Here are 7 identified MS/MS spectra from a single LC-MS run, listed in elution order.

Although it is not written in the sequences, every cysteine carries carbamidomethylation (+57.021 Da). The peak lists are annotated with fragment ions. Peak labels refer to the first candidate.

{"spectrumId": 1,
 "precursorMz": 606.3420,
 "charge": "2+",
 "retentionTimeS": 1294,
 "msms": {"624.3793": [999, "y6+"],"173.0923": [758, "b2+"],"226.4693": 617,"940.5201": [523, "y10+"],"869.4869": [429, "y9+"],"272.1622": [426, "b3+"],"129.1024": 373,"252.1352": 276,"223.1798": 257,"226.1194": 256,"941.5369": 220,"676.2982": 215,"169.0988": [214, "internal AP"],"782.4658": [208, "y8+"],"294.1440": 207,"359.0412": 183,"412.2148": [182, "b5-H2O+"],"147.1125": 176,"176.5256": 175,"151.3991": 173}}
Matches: {"TAVASSAPAAPIR": 0.90}
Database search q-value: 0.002; Residues whose order the peaks leave open: T1-A2, S6-A7, P8-R13

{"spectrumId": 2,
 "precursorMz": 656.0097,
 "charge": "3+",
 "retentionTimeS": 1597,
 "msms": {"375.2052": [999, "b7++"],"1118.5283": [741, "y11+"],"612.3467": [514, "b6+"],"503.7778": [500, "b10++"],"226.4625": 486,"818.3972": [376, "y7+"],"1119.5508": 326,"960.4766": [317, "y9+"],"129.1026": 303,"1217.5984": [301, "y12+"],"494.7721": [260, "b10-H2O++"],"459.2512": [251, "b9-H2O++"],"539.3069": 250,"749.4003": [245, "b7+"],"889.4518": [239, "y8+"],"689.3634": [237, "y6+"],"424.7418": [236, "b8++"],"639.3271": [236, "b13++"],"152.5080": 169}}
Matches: {"RGEVVAHVSAAAELSDAQR": 0.90}
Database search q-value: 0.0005; Residues whose order the peaks leave open: R1-A6, S9-A10, L14-R19

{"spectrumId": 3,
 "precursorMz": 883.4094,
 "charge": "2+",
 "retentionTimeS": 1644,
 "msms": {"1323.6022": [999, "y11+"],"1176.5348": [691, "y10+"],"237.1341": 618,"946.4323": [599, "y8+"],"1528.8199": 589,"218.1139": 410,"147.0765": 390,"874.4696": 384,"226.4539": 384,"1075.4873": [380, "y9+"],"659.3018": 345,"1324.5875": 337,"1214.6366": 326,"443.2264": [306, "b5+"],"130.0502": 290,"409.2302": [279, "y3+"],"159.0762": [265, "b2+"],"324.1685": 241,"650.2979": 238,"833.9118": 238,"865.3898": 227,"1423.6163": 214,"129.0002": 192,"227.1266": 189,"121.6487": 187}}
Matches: {"SAANVFTEGSYTEPHR": 0.90}
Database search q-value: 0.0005; Residues whose order the peaks leave open: S1-A2, A3-V5, G9-E13, P14-R16

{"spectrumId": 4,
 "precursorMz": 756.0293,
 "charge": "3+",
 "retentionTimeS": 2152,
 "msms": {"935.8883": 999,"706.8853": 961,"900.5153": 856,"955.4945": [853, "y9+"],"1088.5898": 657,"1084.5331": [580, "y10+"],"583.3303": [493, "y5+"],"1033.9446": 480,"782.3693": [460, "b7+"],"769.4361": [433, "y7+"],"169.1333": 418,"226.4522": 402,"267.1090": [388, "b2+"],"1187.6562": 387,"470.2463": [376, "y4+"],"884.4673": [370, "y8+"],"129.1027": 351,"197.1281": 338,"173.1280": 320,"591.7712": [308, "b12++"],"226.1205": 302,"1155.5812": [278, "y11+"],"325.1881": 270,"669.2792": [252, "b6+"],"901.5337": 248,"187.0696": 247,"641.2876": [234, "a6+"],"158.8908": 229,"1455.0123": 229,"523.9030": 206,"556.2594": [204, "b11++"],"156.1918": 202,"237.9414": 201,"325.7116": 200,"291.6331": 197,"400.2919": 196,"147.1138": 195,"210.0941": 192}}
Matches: {"EHSESVISGANAEADSVLSHAR": 0.90}
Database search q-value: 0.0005; Residues whose order the peaks leave open: E1-H2, S3-V6, S8-N11, S16-V17, S19-R22

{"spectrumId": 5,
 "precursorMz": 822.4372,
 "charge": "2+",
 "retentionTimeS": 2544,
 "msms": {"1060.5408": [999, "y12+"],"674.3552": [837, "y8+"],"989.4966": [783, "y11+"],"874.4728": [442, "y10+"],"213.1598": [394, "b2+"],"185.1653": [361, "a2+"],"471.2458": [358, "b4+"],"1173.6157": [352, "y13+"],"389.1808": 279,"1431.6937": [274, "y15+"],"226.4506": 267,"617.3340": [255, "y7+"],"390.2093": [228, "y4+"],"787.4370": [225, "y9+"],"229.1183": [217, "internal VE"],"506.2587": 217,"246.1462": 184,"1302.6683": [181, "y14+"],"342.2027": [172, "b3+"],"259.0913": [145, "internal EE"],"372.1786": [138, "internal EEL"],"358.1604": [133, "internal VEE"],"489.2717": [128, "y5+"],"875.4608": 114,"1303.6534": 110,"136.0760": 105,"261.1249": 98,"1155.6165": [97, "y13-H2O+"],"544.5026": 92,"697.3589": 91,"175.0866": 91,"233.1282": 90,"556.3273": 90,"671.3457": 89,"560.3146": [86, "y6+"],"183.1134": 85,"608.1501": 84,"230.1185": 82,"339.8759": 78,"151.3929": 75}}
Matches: {"IVEELADSLGGAVGASR": 0.99}
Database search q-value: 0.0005; Residues whose order the peaks leave open: I1-V2, G14-R17

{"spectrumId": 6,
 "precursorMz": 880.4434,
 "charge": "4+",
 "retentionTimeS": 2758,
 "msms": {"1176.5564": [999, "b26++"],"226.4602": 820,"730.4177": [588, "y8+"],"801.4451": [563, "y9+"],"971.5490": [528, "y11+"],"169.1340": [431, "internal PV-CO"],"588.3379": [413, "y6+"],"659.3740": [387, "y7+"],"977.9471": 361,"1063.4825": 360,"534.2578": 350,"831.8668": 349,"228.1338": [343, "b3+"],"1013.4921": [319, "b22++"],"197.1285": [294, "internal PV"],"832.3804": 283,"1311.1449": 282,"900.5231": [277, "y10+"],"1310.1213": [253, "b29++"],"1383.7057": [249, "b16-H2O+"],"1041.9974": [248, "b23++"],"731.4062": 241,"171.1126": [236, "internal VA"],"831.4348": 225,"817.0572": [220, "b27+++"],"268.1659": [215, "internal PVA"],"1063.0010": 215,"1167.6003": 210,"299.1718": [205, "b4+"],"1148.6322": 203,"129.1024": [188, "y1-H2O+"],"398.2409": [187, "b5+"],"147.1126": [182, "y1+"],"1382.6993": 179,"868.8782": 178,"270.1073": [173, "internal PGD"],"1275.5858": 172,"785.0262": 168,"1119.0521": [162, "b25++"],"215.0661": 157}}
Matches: {"AGVAVFAPHPGTAPGAHETEGAGPGDPVAVAAAGLAEAK": 0.90}
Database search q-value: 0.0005; Residues whose order the peaks leave open: A1-V3, F6-A22, P24-G25, G34-A38

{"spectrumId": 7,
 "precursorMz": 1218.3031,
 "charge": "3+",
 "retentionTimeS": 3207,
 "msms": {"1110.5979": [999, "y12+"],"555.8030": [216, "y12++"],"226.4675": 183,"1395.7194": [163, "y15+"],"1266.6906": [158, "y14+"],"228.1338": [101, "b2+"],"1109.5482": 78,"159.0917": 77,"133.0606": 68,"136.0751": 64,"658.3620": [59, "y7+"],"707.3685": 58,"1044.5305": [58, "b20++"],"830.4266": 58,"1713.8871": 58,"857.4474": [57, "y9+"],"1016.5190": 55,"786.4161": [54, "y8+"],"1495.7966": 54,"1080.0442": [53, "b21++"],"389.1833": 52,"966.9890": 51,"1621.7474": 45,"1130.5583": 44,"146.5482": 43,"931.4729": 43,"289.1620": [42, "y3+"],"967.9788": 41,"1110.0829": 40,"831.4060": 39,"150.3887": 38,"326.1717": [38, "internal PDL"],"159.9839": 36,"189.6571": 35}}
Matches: {"VQPDLTLPGHPNVFVVGDMAAVEGVPGVAQGAIQGGR": 0.90}
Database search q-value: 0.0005; Residues whose order the peaks leave open: V1-Q2, P3-A20, G24-V25, P26-V28, G31-Q34, G35-R37

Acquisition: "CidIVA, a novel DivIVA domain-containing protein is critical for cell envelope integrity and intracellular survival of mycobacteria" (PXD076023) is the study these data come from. Digestion of the proteins employed trypsin. The peptide ions were fragmented by HCD; the mass spectrometer was orbitrap.